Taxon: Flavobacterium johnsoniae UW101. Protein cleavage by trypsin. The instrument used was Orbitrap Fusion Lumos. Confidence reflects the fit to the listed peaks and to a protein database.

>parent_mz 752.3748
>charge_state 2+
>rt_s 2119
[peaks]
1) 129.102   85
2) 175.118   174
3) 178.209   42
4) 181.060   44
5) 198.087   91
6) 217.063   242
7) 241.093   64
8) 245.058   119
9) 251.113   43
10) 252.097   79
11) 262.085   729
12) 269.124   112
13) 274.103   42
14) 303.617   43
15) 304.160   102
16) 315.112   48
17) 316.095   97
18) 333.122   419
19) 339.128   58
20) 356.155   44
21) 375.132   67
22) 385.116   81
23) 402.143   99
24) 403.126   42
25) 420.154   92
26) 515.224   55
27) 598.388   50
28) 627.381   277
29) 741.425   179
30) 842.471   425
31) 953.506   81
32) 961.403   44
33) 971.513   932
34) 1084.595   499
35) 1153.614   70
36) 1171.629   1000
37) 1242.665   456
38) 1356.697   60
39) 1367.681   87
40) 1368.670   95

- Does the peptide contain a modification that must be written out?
  Modified: yes (oxidation on M1).

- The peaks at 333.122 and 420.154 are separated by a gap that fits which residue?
  The difference is 87.032, which corresponds to serine (S), residue mass 87.032.

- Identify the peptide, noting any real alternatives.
  1) M[+15.9949]NASIETNPLLER: 99%

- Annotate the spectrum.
  175.118 is y(1) | 198.087 is b(2)-CH4SO | 245.058 is b(2)-NH3 | 262.085 is b(2) | 269.124 is b(3)-CH4SO | 304.160 is y(2) | 315.112 is b(3)-H2O | 316.095 is b(3)-NH3 | 333.122 is b(3) | 356.155 is b(4)-CH4SO | 402.143 is b(4)-H2O | 403.126 is b(4)-NH3 | 420.154 is b(4) | 515.224 is b(5)-H2O | 627.381 is y(5) | 741.425 is y(6) | 842.471 is y(7) | 953.506 is y(8)-H2O | 971.513 is y(8) | 1084.595 is y(9) | 1153.614 is y(10)-H2O | 1171.629 is y(10) | 1242.665 is y(11) | 1356.697 is y(12)

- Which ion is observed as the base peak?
  m/z 1171.629 is assigned as y(10), that is, the last 10 residues (SIETNPLLER), charge 1+.

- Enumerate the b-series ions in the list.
  b2, b3 and b4.

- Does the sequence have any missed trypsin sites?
  None were missed.

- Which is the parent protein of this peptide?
  Aromatic amino acid hydroxylase (Fjoh_1902, A5FIM7), residues 1 to 13.